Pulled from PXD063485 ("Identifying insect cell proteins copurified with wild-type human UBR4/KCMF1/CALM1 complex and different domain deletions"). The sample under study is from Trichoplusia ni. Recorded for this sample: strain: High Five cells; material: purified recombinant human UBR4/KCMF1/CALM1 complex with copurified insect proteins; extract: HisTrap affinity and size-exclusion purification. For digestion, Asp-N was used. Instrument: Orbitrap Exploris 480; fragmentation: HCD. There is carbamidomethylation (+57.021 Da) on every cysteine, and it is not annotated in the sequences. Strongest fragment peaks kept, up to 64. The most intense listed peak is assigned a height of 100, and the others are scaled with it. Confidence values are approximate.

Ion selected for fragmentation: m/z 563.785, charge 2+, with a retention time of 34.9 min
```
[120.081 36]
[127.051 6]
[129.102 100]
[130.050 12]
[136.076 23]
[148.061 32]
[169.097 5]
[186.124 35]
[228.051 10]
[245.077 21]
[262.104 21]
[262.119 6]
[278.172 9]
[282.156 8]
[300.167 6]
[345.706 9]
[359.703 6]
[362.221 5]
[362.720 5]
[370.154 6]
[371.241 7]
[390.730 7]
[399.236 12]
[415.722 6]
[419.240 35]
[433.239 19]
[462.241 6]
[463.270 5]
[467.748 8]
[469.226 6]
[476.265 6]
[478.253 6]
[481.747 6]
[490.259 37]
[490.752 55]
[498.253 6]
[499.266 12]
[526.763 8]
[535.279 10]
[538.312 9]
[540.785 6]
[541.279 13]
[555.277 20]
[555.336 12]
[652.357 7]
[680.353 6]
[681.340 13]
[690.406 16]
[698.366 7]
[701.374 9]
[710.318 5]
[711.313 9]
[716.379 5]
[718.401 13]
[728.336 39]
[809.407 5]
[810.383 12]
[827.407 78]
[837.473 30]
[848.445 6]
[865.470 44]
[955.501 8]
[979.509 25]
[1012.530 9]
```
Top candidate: GGGKVRYFNE
Certainty: 99%
Chemical formula: C50H75N15O15; Calculated monoisotopic mass: 1125.5567 Da; Explained intensity: 68%; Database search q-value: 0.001; Order taken from the database: none
Peak identities:
```
[120.081 36] = immonium F
[127.051 6] = none
[129.102 100] = none
[130.050 12] = y1-H2O
[136.076 23] = immonium Y
[148.061 32] = y1
[169.097 5] = none
[186.124 35] = int. GK
[228.051 10] = none
[245.077 21] = y2-NH3
[262.104 21] = y2
[262.119 6] = int. FN
[278.172 9] = b6²⁺
[282.156 8] = b4-H2O
[300.167 6] = b4
[345.706 9] = none
[359.703 6] = b7²⁺
[362.221 5] = none
[362.720 5] = none
[370.154 6] = none
[371.241 7] = a5
[390.730 7] = none
[399.236 12] = b5
[415.722 6] = none
[419.240 35] = int. VRY
[433.239 19] = b8²⁺
[462.241 6] = none
[463.270 5] = none
[467.748 8] = none
[469.226 6] = none
[476.265 6] = none
[478.253 6] = y7²⁺
[481.747 6] = b9-NH3²⁺
[490.259 37] = b9²⁺
[490.752 55] = none
[498.253 6] = y8-NH3²⁺
[499.266 12] = none
[526.763 8] = y9-NH3²⁺
[535.279 10] = y9²⁺
[538.312 9] = b6-NH3
[540.785 6] = none
[541.279 13] = none
[555.277 20] = precursor-NH3²⁺
[555.336 12] = b6
[652.357 7] = none
[680.353 6] = none
[681.340 13] = none
[690.406 16] = a7
[698.366 7] = none
[701.374 9] = b7-NH3
[710.318 5] = none
[711.313 9] = y5-NH3
[716.379 5] = none
[718.401 13] = b7
[728.336 39] = y5
[809.407 5] = none
[810.383 12] = y6-NH3
[827.407 78] = y6
[837.473 30] = a8
[848.445 6] = b8-NH3
[865.470 44] = b8
[955.501 8] = y7
[979.509 25] = b9
[1012.530 9] = y8
```